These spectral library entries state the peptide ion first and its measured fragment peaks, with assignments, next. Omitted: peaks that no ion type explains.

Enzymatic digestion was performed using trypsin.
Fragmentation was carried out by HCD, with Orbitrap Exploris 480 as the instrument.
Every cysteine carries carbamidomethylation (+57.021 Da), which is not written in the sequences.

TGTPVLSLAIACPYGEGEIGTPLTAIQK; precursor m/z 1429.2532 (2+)
2290.176:10 [y22 13C],
2289.176:6 [y22],
2089.063:23 [y20],
2018.035:22 [y19],
1904.942:61 [y18],
1833.909:58 [y17],
1816.885:9 [b18],
1673.880:100 [y16],
1630.811:5 [b16],
1576.827:6 [y15],
1413.752:22 [y14],
1356.736:6 [y13],
1227.694:25 [y12],
1184.627:16 [b12],
1166.626:8 [b12-18],
1041.629:20 [y10],
1024.601:31 [b11],
1006.590:20 [b11-18],
953.564:32 [b10],
935.557:27 [b10-18],
928.544:45 [y9],
911.518:6 [y9-17],
871.518:12 [y8],
840.480:50 [b9],
822.470:60 [b9-18],
812.490:7 [a9],
770.475:82 [y7],
769.444:20 [b8],
751.434:28 [b8-18],
741.450:5 [a8],
656.360:12 [b7],
638.350:24 [b7-18],
581.365:16 [internal PVLSLA],
569.328:20 [b6],
560.340:15 [y5],
551.316:21 [b6-18],
510.329:6 [internal PVLSL],
459.292:14 [y4],
456.240:13 [b5],
438.229:7 [b5-18],
397.245:6 [internal PVLS],
388.255:16 [y3],
310.213:19 [internal PVL],
275.171:13 [y2],
258.145:8 [y2-17],
197.128:10 [internal PV],
169.133:7 [internal PV-28]
Confidence in the match: 0.99

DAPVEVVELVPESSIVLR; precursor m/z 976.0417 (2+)
1568.888:9 [y14],
1439.842:12 [y13],
1340.772:31 [y12],
1241.706:33 [y11],
1112.663:22 [y10],
1051.561:5 [b10],
999.580:40 [y9],
952.495:14 [b9],
900.511:100 [y8],
839.409:14 [b8],
710.369:11 [b7],
674.417:2 [y6],
653.348:7 [internal PVEVVE],
611.301:19 [b6],
593.297:3 [b6-18],
524.307:6 [internal PVEVV],
512.233:17 [b5],
484.238:2 [a5],
425.240:12 [internal PVEV],
383.192:4 [b4],
326.170:17 [internal PVE],
284.123:7 [b3],
227.102:4 [internal PE],
197.128:5 [internal PV],
175.119:3 [y1],
169.133:4 [internal PV-28]
Confidence in the match: 0.99